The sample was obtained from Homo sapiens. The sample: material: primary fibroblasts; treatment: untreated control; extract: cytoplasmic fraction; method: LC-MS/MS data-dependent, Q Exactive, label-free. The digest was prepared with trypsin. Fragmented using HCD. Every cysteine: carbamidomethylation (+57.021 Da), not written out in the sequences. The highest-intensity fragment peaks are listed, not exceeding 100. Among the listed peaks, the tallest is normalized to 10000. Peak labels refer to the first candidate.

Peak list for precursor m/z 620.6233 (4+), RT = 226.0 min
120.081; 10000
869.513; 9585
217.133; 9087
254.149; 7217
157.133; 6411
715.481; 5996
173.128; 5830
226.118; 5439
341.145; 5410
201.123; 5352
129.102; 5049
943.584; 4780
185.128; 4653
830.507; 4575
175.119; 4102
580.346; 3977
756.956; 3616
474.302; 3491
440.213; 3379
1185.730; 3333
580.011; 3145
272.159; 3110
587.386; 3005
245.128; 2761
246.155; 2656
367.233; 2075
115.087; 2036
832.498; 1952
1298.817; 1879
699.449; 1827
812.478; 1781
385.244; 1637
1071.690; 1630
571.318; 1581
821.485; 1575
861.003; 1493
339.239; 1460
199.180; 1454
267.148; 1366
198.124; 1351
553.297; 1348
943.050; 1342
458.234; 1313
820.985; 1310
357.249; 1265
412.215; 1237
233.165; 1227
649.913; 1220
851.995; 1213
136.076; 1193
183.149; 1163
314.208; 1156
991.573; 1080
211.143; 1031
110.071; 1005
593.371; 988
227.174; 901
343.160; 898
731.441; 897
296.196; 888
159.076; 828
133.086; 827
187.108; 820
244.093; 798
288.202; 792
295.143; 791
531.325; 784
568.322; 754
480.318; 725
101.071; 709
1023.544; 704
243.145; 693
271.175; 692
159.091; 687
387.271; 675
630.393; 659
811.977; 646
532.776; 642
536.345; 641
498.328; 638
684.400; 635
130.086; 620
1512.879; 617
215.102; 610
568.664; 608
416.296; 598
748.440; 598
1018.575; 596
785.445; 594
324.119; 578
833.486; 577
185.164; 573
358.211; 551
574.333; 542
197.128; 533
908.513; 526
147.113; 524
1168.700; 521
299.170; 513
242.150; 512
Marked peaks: y1 +R = 175.12, y2 +L = 288.20, y3 +V = 387.27, y4 +S = 474.30, y5 +L = 587.39, y6 +K = 715.48, y7 +D = 830.51, y8 +L = 943.58, y9 +K = 1071.69, y9++ = 536.35, y10 +N = 1185.73, y10++ = 593.37, y11 +I = 1298.82, y11++ = 649.91, y12++ +V = 699.45, y13++ +D = 756.96, y14++ +Q = 820.99, y15++ +P = 869.51, y15+++ = 580.01, y16++ +F = 943.05, y17++ +P = 991.57, b2 +LA = 185.13, b3 +S = 272.16, b4 +L = 385.24, b5 +L = 498.33, y2-NH3 = 271.18, y10-NH3 = 1168.70, y13-NH3++ = 748.44, y14-H2O++ = 811.98, y14-NH3++ = 812.48, y15-NH3++ = 861.00, b3-H2O = 254.15, b4-H2O = 367.23, b5-H2O = 480.32, b8-H2O = 821.49, a2 = 157.13, a4 = 357.25, int(AS) = 159.08, int(SL-CO) = 173.13, int(LP-CO) = 183.15, int(SV) = 187.11, int(PQ-CO) = 198.12, int(LL-CO) = 199.18, int(SL) = 201.12, int(LP) = 211.14, int(DV) = 215.10, int(PF-CO) = 217.13, int(PQ) = 226.12, int(LL) = 227.17, int(NK) = 243.15, int(QD) = 244.09, int(PF) = 245.13, int(SLL-H2O) = 296.20, int(SLL) = 314.21, int(PQD) = 341.15, int(QDV) = 343.16, int(LPF) = 358.21, int(PQDV) = 440.21, int(PQDVI) = 553.30, Q immonium = 101.07, F immonium = 120.08, y15+++ iso1 = 580.35
Top candidate: LASLLPFPQDVINKLDKLSVLR
Match confidence: firm, 99%
Lower-ranked matches: none
Formula: C115H195N29O31
Error: +2.7 ppm
Intensity explained: 80%
Protein: Aryl hydrocarbon receptor (AHR, P35869)
Residues: 50-71
Stretches of unproven order: L1-A2